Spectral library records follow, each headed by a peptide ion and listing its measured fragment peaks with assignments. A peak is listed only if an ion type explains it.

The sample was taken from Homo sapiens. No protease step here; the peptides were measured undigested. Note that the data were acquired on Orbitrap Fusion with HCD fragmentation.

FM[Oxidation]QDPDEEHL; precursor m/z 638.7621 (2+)
101.071:63 [immonium Q]
110.071:550 [immonium H]
120.081:617 [immonium F]
185.092:41 [internal DP-CO]
213.087:132 [internal DP]
231.113:234 [b2-CH4SO]
244.093:36 [internal QD]
249.099:102 [internal EH-H2O]
251.151:89 [y2-H2O]
267.109:129 [internal EH]
269.161:468 [y2]
276.102:51 [internal M[Oxidation]Q]
295.112:429 [b2]
342.130:111 [internal PDE]
359.172:57 [b3-CH4SO]
370.167:49 [y6^2+]
378.141:46 [internal EEH-H2O]
380.193:48 [y3-H2O]
391.128:62 [internal M[Oxidation]QD]
396.152:48 [internal EEH]
398.204:106 [y3]
423.171:76 [b3]
471.173:105 [internal PDEE]
474.199:73 [b4-CH4SO]
509.237:48 [y4-H2O]
527.247:79 [y4]
538.197:212 [b4]
565.228:97 [y9^2+]
573.216:49 [b9^2+]
606.763:203 [p-CH4SO^2+]
608.232:198 [internal PDEEH]
629.756:68 [p-H2O^2+]
630.254:72 [p-NH3^2+]
642.274:72 [y5]
721.316:83 [y6-H2O]
739.326:1000 [y6]
854.352:298 [y7]
879.319:37 [b7]
944.365:47 [b8-CH4SO]
964.400:176 [y8-H2O]
965.387:451 [y8-NH3]
982.411:335 [y8]
1008.360:38 [b8]
Assignment confidence: near certain, 99%

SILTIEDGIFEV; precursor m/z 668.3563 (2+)
102.055:230 [immonium E]
118.086:455 [y1]
120.081:1000 [immonium F]
173.129:829 [a2]
183.113:347 [b2-H2O]
187.144:159 [internal LT-CO]
197.129:94 [internal LT-H2O]
201.124:671 [b2]
215.139:198 [internal LT]
229.119:858 [y2-H2O]
243.134:66 [internal IE]
247.129:338 [y2]
249.124:303 [internal FE-CO]
277.119:698 [internal FE]
286.140:84 [internal DGI]
302.099:94 [internal EDG]
314.208:261 [b3]
376.187:93 [y3-H2O]
394.198:451 [y3]
397.245:402 [b4-H2O]
415.183:94 [internal IEDG]
415.256:310 [b4]
510.329:485 [b5-H2O]
528.340:240 [b5]
639.373:113 [b6-H2O]
657.383:213 [b6]
659.351:101 [p-H2O^2+]
679.331:173 [y6]
772.409:107 [b7]
808.373:571 [y7]
811.420:258 [b8-H2O]
829.431:166 [b8]
914.519:82 [a9]
921.456:187 [y8]
924.504:398 [b9-H2O]
942.514:542 [b9]
1022.504:201 [y9]
1071.572:230 [b10-H2O]
1089.582:392 [b10]
1135.590:82 [y10]
1200.613:121 [b11-H2O]
1218.625:440 [b11]
Assignment confidence: near certain, 99%

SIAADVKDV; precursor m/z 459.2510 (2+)
84.081:94 [immonium K-NH3]
86.096:231 [immonium L/I]
115.087:33 [internal AA-CO]
118.086:21 [y1]
143.082:74 [internal AA]
173.129:1000 [a2]
201.124:372 [b2]
228.171:40 [internal VK]
233.113:23 [y2]
244.129:20 [internal KD]
258.109:179 [internal AAD]
272.161:83 [b3]
325.188:12 [b4-H2O]
343.198:54 [b4]
357.177:49 [internal AADV]
359.193:26 [y7^2+]
361.209:125 [y3]
450.246:11 [p-H2O^2+]
557.294:11 [b6]
575.304:82 [y5]
646.341:116 [y6]
699.368:17 [y7-H2O]
717.378:617 [y7]
800.415:20 [b8]
Assignment confidence: near certain, 99%